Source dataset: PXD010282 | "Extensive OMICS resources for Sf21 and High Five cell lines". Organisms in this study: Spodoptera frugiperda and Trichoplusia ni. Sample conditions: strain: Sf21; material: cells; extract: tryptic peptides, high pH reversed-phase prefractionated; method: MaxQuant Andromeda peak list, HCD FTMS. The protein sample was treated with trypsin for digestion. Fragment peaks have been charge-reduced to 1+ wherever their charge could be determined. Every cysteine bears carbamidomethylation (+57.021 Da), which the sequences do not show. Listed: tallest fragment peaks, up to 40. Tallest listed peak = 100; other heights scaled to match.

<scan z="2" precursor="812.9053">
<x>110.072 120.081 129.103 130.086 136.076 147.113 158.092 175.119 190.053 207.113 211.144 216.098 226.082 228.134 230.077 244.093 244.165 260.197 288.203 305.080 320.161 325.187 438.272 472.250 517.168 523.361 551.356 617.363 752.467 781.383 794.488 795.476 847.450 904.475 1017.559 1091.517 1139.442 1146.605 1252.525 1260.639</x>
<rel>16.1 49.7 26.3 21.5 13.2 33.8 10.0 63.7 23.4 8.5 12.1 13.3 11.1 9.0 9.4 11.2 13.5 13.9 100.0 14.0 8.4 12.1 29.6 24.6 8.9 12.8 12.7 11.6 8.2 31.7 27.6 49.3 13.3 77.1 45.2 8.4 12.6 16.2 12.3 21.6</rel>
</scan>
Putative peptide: (+42.01)-MDNNLQHEDLLIK
Chance of being right: 0.90
Chemical formula: C69H113N19O24S
Matched intensity: 16%
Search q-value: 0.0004
Source protein: NEDD8 ultimate buster 1-like (LOC118271503, A0A9R0DR58)
Residues: 1-13
Order taken from the database: M1-N4, L5-D9
Peak assignments:
- 110.072: Imm-H
- 129.103: y1-H2O
- 130.086: y1-NH3
- 147.113: y1
- 260.197: y2
- 517.168: b4
- 1139.442: b9
- 1252.525: b10